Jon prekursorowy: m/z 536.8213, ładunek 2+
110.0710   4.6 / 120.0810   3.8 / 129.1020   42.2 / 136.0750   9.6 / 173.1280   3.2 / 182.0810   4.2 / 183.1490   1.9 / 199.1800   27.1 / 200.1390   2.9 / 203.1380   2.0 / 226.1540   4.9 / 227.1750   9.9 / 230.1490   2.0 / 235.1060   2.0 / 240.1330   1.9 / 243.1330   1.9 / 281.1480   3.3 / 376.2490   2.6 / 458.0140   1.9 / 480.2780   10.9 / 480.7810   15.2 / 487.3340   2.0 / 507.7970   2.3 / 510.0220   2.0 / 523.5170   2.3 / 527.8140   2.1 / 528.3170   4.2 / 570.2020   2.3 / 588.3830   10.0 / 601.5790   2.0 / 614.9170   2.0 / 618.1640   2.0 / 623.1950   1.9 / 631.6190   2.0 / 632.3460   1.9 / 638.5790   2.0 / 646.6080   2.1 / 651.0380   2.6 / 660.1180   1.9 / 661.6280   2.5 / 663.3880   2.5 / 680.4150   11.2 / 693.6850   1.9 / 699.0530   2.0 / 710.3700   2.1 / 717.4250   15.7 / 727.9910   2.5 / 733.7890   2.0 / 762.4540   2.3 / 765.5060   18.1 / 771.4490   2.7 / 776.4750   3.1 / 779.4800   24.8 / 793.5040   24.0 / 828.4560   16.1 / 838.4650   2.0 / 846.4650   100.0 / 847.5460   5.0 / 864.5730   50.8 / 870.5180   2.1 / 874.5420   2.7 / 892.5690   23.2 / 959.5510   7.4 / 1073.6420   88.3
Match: LIEETKRAL
Match confidence: 99%
Modifications: none
Precursor error: -0.7 ppm
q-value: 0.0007
Order not fixed by the main ion series: K6-R7, A8-L9
Identified fragments: 846.47 (y_7), 199.18 (a_2), 828.46 (y_7-H2O), 717.43 (y_6), 480.28 (y_8²⁺), 588.38 (y_5), 227.18 (b_2), 959.55 (y_8), 527.81 (precursor-H2O²⁺), 203.14 (y_2), 487.33 (y_4)

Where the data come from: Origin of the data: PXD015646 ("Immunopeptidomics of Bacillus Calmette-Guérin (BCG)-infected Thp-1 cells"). Sample details: organism: Homo sapiens infected with Mycobacterium bovis BCG; strain: THP-1; material: macrophage-like cells (PMA-differentiated); treatment: infection with BCG-GFP; extract: HLA class I-bound peptides (W6/32 immunoprecipitation); fraction: pooled even HPLC fractions. Proteolytic digestion was not part of the sample preparation. Instrument: Orbitrap Fusion Lumos.